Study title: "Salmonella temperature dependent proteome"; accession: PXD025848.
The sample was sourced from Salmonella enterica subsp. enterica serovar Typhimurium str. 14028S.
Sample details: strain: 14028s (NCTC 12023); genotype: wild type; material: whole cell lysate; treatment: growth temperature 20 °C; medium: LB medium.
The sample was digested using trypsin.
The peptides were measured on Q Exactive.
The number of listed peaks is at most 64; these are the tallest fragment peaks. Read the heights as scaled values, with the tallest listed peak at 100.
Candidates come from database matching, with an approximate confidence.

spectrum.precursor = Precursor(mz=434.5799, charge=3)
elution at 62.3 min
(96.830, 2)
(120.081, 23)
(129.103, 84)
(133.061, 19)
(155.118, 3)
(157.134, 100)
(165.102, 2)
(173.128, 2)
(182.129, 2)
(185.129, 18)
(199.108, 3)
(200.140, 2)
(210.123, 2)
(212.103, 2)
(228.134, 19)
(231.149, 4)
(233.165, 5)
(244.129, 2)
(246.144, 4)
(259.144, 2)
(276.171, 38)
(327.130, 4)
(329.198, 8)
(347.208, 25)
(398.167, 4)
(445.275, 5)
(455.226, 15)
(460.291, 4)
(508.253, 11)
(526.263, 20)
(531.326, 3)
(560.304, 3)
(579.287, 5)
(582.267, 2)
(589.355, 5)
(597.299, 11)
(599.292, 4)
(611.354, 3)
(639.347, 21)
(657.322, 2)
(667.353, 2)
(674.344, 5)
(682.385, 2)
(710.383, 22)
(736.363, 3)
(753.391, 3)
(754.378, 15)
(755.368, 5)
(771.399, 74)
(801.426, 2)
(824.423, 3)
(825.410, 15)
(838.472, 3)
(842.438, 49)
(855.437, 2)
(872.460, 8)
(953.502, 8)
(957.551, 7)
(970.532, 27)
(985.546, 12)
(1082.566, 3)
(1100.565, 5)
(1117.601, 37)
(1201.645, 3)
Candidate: ALFKAPNDKALN (firm)
Formula: C59H96N16O17; Intensity explained: 73%; Observed mass: 1300.718 Da; Residues the ladder does not order: A1-L2
Identified fragments: Imm-F = 120.081 | y1 = 133.061 | a2 = 157.134 | b2 = 185.129 | int. KA = 200.140 | int. PN = 212.103 | y2-H2O = 228.134 | int. DK = 244.129 | y2 = 246.144 | int. FK = 276.171 | int. PND = 327.130 | int. FKA = 347.208 | int. APND = 398.167 | y4 = 445.275 | int. PNDK = 455.226 | b4 = 460.291 | int. PNDKA = 526.263 | b5 = 531.326 | y5 = 560.304 | b6-NH3 = 611.354 | int. PNDKAL = 639.347 | y6-NH3 = 657.322 | y6 = 674.344 | y7-H2O = 753.391 | y7-NH3 = 754.378 | y7 = 771.399 | y8-H2O = 824.423 | y8-NH3 = 825.410 | y8 = 842.438 | y9-NH3 = 953.502 | a9 = 957.551 | y9 = 970.532 | b9 = 985.546 | y10-NH3 = 1100.565 | y10 = 1117.601